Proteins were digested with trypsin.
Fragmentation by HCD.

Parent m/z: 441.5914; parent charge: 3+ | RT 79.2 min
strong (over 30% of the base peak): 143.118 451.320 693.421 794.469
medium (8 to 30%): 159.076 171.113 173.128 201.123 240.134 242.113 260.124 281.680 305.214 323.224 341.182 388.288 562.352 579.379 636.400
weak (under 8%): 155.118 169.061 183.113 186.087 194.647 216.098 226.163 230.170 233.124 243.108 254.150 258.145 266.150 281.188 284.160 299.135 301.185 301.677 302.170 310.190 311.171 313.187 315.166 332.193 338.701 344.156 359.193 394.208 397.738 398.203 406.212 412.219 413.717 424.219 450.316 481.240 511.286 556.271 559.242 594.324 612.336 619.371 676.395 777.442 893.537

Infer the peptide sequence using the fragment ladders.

The 3+ precursor at m/z 441.5914 corresponds to a neutral mass of 1321.752 Da.

y ladder, read from the C-terminal end, beginning with water plus a proton (19.018):
y1 451.320: +432.302 = K(+304.21)
y2 579.379: +128.059 = Q
y3 636.400: +57.021 = G
y4 693.421: +57.021 = G
y5 794.469: +101.048 = T
y6 893.537: +99.068 = V
Step from the last y ion to MH+: 429.22 = an unread stretch

Starting from a proton (1.007), the b series reads from the N-terminus:
b2 171.113: +170.106 = a gap (could be A + V, or G + L/I, in either order)
b3 258.145: +87.032 = S

Across the two ladders, b 258.145 to the complement of y 893.537: 172.08 = a gap (could be A + T, in either order)

These singly charged ions give only part of the sequence: (170.106 Da)S(172.08 Da)VTGGQK[TMTpro].

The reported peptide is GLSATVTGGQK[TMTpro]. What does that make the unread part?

170.106 = GL (calculated 170.106)
172.08 = AT (calculated 172.085)
Its calculated mass is 1321.753 Da, and the precursor gives 1321.752.

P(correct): 99%
Ions assigned: a2 (143.118), internal SA (159.076), b2 (171.113), internal LS-28 (173.128), internal LS-18 (183.113), internal GQ (186.087), internal LS (201.123), internal TGG (216.098), y1^2 (226.163), b3-18 (240.134), internal SAT-18 (242.113), internal GGQ (243.108), b3 (258.145), internal SAT (260.124), y2-17^2 (281.680), internal TVT-18 (284.160), internal TVT (302.170), whole tag (305.214), y3-17^2 (310.190), b4-18 (311.171), internal VTGG (315.166), y4-17^2 (338.701), internal TGGQ (344.156), internal SATV (359.193), y5^2 (397.738), b5-18 (412.219), y1 (451.320), b6-18 (511.286), y2-17 (562.352), y2 (579.379), b7-18 (612.336), y3-17 (619.371), y3 (636.400), y4-17 (676.395), y4 (693.421), y5-17 (777.442), y5 (794.469), y6 (893.537)